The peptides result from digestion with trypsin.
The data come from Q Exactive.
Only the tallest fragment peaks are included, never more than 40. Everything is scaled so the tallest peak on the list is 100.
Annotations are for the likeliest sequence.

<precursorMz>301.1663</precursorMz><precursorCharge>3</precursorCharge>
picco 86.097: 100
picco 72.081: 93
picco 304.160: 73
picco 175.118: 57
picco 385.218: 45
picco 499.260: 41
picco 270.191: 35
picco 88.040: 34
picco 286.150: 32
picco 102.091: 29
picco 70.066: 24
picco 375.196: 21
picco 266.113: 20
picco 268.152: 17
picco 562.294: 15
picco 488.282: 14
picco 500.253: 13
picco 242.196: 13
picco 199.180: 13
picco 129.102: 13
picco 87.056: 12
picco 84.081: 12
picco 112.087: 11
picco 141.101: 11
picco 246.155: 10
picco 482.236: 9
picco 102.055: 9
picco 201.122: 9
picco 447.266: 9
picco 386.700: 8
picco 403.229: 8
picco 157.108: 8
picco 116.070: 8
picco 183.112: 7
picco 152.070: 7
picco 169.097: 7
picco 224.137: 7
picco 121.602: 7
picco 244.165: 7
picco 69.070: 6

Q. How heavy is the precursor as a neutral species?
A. It is 900.477 Da, since (m/z − 1.00728) × 3 gives that value.

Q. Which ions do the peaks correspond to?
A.
ion	m/z
y1	175.118
y2	304.160
y3	403.229
b2	270.191
b3	385.218
b4	499.260
y1-H2O	157.108
y2-H2O	286.150
b4-NH3	482.236
a2	242.196
immonium V	72.081
immonium L/I	86.097
immonium N	87.056
immonium D	88.040
immonium E	102.055
immonium R-NH3	112.087

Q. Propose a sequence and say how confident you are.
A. RLDNVER
Match probability: 0.99

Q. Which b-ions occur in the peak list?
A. b2, b3 and b4.

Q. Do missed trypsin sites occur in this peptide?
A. The chain stayed uncut after R1, which makes 1.

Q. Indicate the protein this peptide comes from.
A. V-type proton ATPase subunit a, vacuolar isoform (VPH1, P32563), residues 61 to 67.

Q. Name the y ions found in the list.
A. y1, y2 and y3.